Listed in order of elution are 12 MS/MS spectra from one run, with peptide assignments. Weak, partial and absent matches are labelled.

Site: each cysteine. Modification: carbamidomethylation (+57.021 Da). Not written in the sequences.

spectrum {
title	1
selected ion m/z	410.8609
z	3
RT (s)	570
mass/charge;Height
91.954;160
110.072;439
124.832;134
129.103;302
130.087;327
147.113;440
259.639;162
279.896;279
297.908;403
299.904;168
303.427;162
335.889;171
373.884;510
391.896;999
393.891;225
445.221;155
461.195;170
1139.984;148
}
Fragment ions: y1+ +K (147.113); y4++ +HAY (259.639); b9++ (461.195); y1-H2O+ (129.103); y1-NH3+ (130.087); imm H (110.072)
Match: HM(ox)QGSGVHAYK
Confidence in the match: 90%
Theoretical neutral mass: 1229.5611 Da | Matched intensity: 34% | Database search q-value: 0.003 | Order not shown by the fragments: H1-V7, H8-A9

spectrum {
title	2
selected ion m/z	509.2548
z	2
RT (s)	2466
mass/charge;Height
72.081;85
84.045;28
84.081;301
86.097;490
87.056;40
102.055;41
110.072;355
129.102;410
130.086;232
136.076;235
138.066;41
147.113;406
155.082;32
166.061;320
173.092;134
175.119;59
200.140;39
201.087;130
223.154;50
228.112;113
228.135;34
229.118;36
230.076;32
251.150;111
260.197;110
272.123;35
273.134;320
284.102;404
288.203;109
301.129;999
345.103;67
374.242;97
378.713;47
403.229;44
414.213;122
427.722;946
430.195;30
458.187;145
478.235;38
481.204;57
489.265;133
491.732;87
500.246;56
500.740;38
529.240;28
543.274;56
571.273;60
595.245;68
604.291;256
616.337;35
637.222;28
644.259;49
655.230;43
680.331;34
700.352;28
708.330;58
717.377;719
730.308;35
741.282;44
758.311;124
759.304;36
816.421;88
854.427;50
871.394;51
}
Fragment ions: y1+ +K (147.113); y2+ +L (260.197); y3+ +N (374.242); y4+ +D (489.265); y5+ +D (604.291); y6+ +L (717.377); y7++ +H (427.722); b2+ +YH (301.129); b3+ +L (414.213); b4+ +D (529.240); b6+ +DN (758.311); b7+ +L (871.394); y1-H2O+ (129.102); y1-NH3+ (130.086); y6-NH3+ (700.352); b6-NH3+ (741.282); a2+ (273.134); parent-H2O++ (500.246); parent-NH3++ (500.740); NL-CO internal (200.140); HL-CO internal (223.154); NL internal (228.135); LD internal (229.118); DN internal (230.076); HL internal (251.150); DDN internal (345.103); LDDN internal (458.187); HLDD internal (481.204); imm K-NH3 (84.081); imm L/I (86.097); imm N (87.056); imm H (110.072); imm Y (136.076)
Match: YHLDDNLK
Confidence in the match: 99%
Theoretical neutral mass: 1016.4927 Da | Matched intensity: 75% | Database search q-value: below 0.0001 | Order not shown by the fragments: none

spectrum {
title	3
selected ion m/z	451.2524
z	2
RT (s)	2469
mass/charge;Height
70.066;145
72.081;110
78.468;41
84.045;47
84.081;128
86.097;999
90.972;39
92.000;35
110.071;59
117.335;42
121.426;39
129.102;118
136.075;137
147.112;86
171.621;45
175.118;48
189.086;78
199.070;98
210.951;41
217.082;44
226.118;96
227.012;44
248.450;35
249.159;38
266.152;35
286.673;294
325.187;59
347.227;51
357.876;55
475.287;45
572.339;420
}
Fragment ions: y1+ +K (147.112); y3+ +VT (347.227); y4+ +Q (475.287); y5+ +P (572.339); y5++ (286.673); b2+ +ES (217.082); y1-H2O+ (129.102); b2-H2O+ (199.070); a2+ (189.086); PQ internal (226.118); PQV internal (325.187); imm P (70.066); imm V (72.081); imm E-H2O (84.045); imm K-NH3 (84.081); imm L/I (86.097)
Match: ESIPQVTK
Confidence in the match: 99%
Theoretical neutral mass: 900.4916 Da | Matched intensity: 79% | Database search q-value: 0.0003 | Order not shown by the fragments: E1-S2, V6-T7

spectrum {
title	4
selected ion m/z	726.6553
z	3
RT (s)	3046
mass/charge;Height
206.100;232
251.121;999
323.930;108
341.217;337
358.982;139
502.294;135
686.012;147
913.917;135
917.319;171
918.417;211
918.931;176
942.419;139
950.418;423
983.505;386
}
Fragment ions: y5+ (502.294); y18++ (950.418); a2+ (251.121)
Match: MFGQSCHAM(ox)EPNNGVNAGIK
Confidence in the match: 40%
Next best: M(ox)FGQSCHAMEPNNGVNAGIK (prob. 20%)
Too few site-determining ions to place the modification firmly.

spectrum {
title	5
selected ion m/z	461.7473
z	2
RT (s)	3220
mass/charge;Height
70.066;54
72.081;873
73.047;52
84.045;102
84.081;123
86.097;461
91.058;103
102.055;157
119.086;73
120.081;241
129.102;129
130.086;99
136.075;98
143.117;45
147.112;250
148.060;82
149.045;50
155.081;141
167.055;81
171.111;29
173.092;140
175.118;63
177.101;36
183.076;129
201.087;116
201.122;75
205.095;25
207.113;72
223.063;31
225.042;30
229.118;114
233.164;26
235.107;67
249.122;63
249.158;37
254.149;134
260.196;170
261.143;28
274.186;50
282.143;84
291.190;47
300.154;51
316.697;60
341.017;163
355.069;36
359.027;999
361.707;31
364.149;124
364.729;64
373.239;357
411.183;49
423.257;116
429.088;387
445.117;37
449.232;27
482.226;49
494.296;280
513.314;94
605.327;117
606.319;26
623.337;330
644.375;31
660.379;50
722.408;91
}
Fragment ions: y1+ +K (147.112); y2+ +I (260.196); y3+ +Y (423.257); y4+ +A (494.296); y5+ +E (623.337); y6+ +V (722.408); y6++ (361.707); b2+ +EA (201.087); b3+ +V (300.154); y1-H2O+ (129.102); y1-NH3+ (130.086); y5-H2O+ (605.327); b2-H2O+ (183.076); b3-H2O+ (282.143); b4-H2O+ (411.183); b5-H2O+ (482.226); a1+ (102.055); a2+ (173.092); AV-CO internal (143.117); AV internal (171.111); VE-CO internal (201.122); AY-CO internal (207.113); VE internal (229.118); AY internal (235.107); EAY internal (364.149); imm V (72.081); imm E-H2O (84.045); imm K-NH3 (84.081); imm L/I (86.097); imm Y (136.075)
Match: EAVEAYIK
Confidence in the match: 99%
Theoretical neutral mass: 921.4807 Da | Matched intensity: 55% | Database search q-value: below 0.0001 | Order not shown by the fragments: E1-A2

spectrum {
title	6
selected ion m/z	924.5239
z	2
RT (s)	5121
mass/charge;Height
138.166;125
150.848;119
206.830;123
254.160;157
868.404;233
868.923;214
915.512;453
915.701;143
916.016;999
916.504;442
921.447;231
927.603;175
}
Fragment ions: y8+ (927.603); b2+ +RP (254.160); b7+ (921.447); parent-H2O++ (915.512); parent-NH3++ (916.016)
Match: RPYLFEDTIIKPISR
Confidence in the match: 60%

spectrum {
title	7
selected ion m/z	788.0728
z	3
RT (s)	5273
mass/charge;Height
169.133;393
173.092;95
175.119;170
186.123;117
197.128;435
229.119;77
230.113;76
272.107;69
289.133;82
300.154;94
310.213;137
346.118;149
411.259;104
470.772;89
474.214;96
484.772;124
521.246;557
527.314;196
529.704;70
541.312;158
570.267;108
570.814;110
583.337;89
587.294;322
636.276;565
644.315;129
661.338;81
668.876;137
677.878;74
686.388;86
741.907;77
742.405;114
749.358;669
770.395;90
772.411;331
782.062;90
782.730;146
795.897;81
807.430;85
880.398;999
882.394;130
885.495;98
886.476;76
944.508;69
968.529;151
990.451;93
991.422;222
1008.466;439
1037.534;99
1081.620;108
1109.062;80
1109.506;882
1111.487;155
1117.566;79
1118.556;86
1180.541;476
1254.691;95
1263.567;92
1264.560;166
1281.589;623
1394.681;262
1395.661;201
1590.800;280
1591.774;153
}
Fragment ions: y1+ +R (175.119); y4+ +SMQ (521.246); y5+ +D (636.276); y6+ +L (749.358); y7+ +M (880.398); y8+ +Q (1008.466); y9+ +T (1109.506); y10+ +A (1180.541); y11+ +T (1281.589); y12+ +I (1394.681); y14+ +PV (1590.800); y14++ (795.897); y19++ (1037.534); y20++ +C (1117.566); b2+ +KC (289.133); b4+ +NA (474.214); b5+ +L (587.294); b6+ +G (644.315); b7+ +K (772.411); b9+ +PV (968.529); b9++ (484.772); b10+ +I (1081.620); b10++ (541.312); b13++ +TAT (677.878); b14++ +Q (741.907); b15++ +M (807.430); y8-H2O+ (990.451); y8-NH3+ (991.422); y11-H2O+ (1263.567); y11-NH3+ (1264.560); y20-NH3++ (1109.062); b2-NH3+ (272.107); b5-NH3+ (570.267); b13-H2O++ (668.876); parent-H2O+++ (782.062); PV-CO internal (169.133); TA internal (173.092); GK internal (186.123); PV internal (197.128); LD internal (229.119); TQ internal (230.113); PVI internal (310.213); CNA internal (346.118); PVIT internal (411.259); b14++ 13C (742.405)
Match: KCNALGKPVITATQMLDSMQR
Confidence in the match: 99%
Theoretical neutral mass: 2361.1967 Da | Matched intensity: 83% | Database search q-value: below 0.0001 | Order not shown by the fragments: N3-A4, P8-V9, S18-Q20

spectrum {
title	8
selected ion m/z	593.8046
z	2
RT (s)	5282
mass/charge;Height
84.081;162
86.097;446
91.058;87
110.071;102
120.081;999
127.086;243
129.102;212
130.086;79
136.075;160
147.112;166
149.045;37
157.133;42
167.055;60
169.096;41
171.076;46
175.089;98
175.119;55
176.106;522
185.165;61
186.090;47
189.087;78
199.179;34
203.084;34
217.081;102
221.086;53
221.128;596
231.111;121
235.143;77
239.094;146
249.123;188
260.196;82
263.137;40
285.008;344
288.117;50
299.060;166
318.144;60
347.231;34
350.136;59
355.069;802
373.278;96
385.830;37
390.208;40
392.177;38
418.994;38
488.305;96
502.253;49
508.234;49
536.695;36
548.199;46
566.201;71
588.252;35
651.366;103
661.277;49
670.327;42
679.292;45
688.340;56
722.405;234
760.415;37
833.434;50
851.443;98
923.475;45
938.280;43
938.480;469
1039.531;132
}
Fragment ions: y1+ +K (147.112); y2+ +L (260.196); y3+ +L (373.278); y4+ +D (488.305); y5+ +Y (651.366); y6+ +A (722.405); y7+ +E (851.443); y8+ +S (938.480); y9+ +T (1039.531); b2+ +FT (249.123); y1-H2O+ (129.102); y1-NH3+ (130.086); y7-H2O+ (833.434); b2-H2O+ (231.111); b3-H2O+ (318.144); a2+ (221.128); TS-H2O internal (171.076); TS internal (189.087); SE internal (217.081); SEA internal (288.117); AYD internal (350.136); YDL internal (392.177); imm K-NH3 (84.081); imm L/I (86.097); imm F (120.081); imm Y (136.075)
Match: FTSEAYDLLK
Confidence in the match: 99%
Theoretical neutral mass: 1185.5918 Da | Matched intensity: 56% | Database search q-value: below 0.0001 | Order not shown by the fragments: none

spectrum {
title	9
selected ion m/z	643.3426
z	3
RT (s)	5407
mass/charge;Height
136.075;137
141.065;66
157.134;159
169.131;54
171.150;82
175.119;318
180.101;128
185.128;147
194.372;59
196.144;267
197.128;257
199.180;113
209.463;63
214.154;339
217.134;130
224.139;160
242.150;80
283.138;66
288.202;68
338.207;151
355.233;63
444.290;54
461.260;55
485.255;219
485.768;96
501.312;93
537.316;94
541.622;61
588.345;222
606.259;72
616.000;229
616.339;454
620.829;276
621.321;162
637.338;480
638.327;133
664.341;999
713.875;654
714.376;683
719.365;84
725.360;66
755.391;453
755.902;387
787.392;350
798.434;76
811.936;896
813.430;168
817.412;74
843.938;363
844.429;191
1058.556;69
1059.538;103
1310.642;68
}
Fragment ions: y1+ +R (175.119); y6+ (813.430); y10++ (620.829); y11++ +S (664.341); y12++ +V (713.875); y13++ +M(ox) (787.392); y14++ +L (843.938); b2+ +QL (242.150); b3+ +L (355.233); y11-NH3+ (1310.642); y13-CH4SO++ (755.391); y14-CH4SO++ (811.936); b2-H2O+ (224.139); b3-NH3+ (338.207); a2+ (214.154); parent-H2O+++ (637.338); IA-CO internal (157.134); IA internal (185.128); imm Y (136.075); y12++ 13C (714.376)
Match: QLLM(ox)VSGVDRYYQIAR
Confidence in the match: 90%
Theoretical neutral mass: 1926.9986 Da | Matched intensity: 62% | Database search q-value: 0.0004 | Order not shown by the fragments: Q1-L2, G7-R10, Y11-A15

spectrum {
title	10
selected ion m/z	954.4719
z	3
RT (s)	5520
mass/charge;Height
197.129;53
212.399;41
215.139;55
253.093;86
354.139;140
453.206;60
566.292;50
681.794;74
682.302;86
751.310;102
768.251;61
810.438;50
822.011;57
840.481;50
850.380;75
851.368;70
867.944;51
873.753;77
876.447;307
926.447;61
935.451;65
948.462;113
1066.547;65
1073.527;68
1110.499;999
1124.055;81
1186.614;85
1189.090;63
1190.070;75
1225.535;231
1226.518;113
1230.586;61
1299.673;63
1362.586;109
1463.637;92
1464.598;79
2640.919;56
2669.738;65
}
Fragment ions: y6+ (751.310); y7+ +V (850.380); y9+ +PY (1110.499); y10+ +D (1225.535); y11+ +H (1362.586); y11++ (681.794); y12+ +T (1463.637); y20++ (1189.090); y22+++ +NQ (873.753); b9+ (1073.527); b10+ +I (1186.614); b11+ +I (1299.673); b15++ (876.447); b14-NH3++ (810.438); b15-NH3++ (867.944); a2+ (215.139); parent-H2O+++ (948.462); HD internal (253.093); THD internal (354.139); VTHD internal (453.206); y11++ 13C (682.302)
Match: ELNQMDKTIIIVTHDPYVSNQCSR
Confidence in the match: 90%
Theoretical neutral mass: 2860.3848 Da | Matched intensity: 73% | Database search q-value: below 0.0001 | Order not shown by the fragments: E1-L2, N3-Q4, M5-I9, P16-Y17, S19-R24

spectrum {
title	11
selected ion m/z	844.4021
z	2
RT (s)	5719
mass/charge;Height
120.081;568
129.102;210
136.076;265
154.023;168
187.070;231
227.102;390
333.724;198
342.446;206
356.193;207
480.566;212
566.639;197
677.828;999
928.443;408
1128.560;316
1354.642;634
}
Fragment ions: y7+ (928.443); y9+ +SI (1128.560); y11+ +PE (1354.642); y11++ (677.828); b2+ +GE (187.070); y1-H2O+ (129.102); PE internal (227.102); imm F (120.081)
Match: GEFPESITDHEWLK
Confidence in the match: 90%
Theoretical neutral mass: 1686.7890 Da | Matched intensity: 72% | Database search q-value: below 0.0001 | Order not shown by the fragments: G1-E2, P4-E5, S6-I7, T8-K14

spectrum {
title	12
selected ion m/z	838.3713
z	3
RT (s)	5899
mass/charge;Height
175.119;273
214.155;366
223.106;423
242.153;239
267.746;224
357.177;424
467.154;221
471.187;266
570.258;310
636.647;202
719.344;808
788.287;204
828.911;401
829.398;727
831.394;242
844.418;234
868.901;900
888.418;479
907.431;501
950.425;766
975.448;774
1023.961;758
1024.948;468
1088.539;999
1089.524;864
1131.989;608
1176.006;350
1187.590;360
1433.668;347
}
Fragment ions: y1+ +R (175.119); y6+ (719.344); y8+ +ST (907.431); y16++ (868.901); y17++ +Y (950.425); y18++ +F (1023.961); y20++ +SE (1131.989); y15-H2O++ (831.394); a2+ (223.106)
Match: YSSEFYGPFRDAADSTPQFGDR
Confidence in the match: 90%
Theoretical neutral mass: 2512.0931 Da | Matched intensity: 38% | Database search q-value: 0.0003 | Order not shown by the fragments: Y1-S2, S3-E4, G7-D14, S15-T16, P17-D21
Apparently also in the isolation window: QIDMVLSGMTPTPER (2+, m/z 837.91): b3+ (357.177); b8+ (844.418); y8+ (888.418); y9+ (975.448); y10+ (1088.539); y13+ (1433.668)

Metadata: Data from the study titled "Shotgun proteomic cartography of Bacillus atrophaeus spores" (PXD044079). Biological source: Bacillus atrophaeus ATCC 9372. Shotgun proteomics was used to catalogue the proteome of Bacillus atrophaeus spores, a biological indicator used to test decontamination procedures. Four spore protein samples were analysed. Sample details: strain: ATCC 9372; material: spores; extract: SDS-PAGE single band, trypsin digest. Enzyme used for proteolysis: trypsin. Instrument: Q Exactive HF.